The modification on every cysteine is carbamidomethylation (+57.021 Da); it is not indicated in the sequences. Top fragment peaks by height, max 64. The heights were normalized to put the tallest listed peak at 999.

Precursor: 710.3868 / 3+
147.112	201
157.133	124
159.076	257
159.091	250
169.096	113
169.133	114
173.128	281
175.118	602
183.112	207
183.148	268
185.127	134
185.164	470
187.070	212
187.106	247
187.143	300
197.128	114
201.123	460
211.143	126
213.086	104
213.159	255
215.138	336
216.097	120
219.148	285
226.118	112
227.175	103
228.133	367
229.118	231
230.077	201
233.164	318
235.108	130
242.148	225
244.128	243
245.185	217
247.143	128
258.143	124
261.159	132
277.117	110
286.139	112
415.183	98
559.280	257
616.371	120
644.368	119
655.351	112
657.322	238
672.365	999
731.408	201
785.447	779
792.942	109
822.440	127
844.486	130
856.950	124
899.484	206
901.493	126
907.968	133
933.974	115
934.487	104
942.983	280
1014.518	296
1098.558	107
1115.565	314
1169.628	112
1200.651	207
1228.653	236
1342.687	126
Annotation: 245.185 = y2 | 901.493 = y8 | 559.280 = b5 | 672.365 = b6 | 785.447 = b7 | 899.484 = b8 | 1014.518 = b9 | 1115.565 = b10 | 1228.653 = b11 | 1342.687 = b12 | 856.950 = b15^2+ | 942.983 = b17^2+ | 227.175 = y2-H2O | 933.974 = b17-H2O^2+ | 644.368 = a6 | 1200.651 = a11 | 286.139 = int. GDL | 415.183 = int. LEGD
Sequence: ERATTLINDTINKLEGDLL
Confidence: 0.99
Molecular formula: C91H157N25O33; Intensity explained: 33%

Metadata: Material from Phaeodactylum tricornutum was analysed. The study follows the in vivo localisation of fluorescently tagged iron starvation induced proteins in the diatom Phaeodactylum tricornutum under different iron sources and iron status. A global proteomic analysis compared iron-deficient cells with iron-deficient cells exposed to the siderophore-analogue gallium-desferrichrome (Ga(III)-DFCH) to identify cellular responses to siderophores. Proteins were cut into peptides with trypsin. The instrument used was Q Exactive Plus.